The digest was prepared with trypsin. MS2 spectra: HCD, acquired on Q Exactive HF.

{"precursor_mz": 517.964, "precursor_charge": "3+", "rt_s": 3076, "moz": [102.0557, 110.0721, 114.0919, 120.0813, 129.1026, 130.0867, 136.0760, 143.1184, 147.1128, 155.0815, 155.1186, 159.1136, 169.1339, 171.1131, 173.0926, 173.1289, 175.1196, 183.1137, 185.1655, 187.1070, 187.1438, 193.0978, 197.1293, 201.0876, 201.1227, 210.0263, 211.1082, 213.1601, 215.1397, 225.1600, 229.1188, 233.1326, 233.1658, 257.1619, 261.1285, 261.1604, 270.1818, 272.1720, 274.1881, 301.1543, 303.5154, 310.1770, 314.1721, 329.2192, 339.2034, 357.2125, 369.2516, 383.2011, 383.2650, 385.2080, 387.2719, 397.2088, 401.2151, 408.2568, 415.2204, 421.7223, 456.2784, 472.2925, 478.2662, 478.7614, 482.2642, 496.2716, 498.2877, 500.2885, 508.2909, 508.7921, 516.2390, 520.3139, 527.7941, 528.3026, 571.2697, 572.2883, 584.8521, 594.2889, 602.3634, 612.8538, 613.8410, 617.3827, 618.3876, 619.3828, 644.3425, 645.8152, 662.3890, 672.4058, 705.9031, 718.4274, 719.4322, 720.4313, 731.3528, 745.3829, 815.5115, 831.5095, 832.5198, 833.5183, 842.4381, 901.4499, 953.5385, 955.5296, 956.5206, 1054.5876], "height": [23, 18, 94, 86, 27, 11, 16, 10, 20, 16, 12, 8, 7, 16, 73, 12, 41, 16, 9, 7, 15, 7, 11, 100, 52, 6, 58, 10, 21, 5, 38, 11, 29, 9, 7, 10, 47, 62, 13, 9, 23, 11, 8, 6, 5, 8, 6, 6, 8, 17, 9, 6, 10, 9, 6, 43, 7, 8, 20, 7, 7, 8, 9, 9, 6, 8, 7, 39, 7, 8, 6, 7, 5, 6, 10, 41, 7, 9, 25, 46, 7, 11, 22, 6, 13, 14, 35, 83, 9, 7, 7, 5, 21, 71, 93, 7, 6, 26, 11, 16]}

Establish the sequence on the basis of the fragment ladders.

The neutral mass of the precursor (m/z 517.964, 3+) is 1550.870 Da.

The y ions, taken from the C-terminus, build up from water plus a proton (19.018):
y1 175.1196: +156.1018 = R
y2 272.1720: +97.0524 = P
y3 401.2151: +129.0431 = E
y4 516.2390: +115.0239 = D
y5 644.3425: +128.1035 = K
y6 745.3829: +101.0404 = T
y7 842.4381: +97.0552 = P
y8 955.5296: +113.0915 = L/I
y9 1054.5876: +99.0580 = V
MH+ - last y ion: 497.29 = residues left unassigned

Reading from the N-terminal end, the b series starts at a proton (1.007):
b2 229.1188: +228.1115 = a gap (could be D + L/I, or E + V, or M + P, in either order)
b? 385.2080: +156.0892 = a gap (could be R, or G + V, in either order)
b? 498.2877: +113.0797 = L/I

Combined: (228.1115 Da)(156.0892 Da)LVLPTKDEPR. These steps give only the mass of each gap. Read L as L or I.

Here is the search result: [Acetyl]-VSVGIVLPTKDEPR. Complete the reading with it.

The gap of 228.1115 is [Acetyl]-VS, calculated 228.111.
The gap of 156.0892 is VG, calculated 156.090.
The peptide's calculated mass is 1550.867 Da.

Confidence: 90%
Peak annotations: 102.0557 immonium E | 114.0919 a1+ | 175.1196 y1+ | 201.1227 a2+ | 211.1082 b2-H2O+ | 229.1188 b2+ | 270.1818 internal VGI | 272.1720 y2+ | 310.1770 b3-H2O+ | 357.2125 a4+ | 369.2516 internal VGIV | 383.2011 y3-H2O+ | 383.2650 internal GIVL | 385.2080 b4+ | 401.2151 y3+ | 421.7223 y7++ | 478.2662 y8++ | 498.2877 b5+ | 516.2390 y4+ | 527.7941 y9++ | 571.2697 internal PTKDE | 612.8538 y11++ | 644.3425 y5+ | 662.3890 y12++ | 705.9031 y13++ | 745.3829 y6+ | 842.4381 y7+ | 955.5296 y8+ | 1054.5876 y9+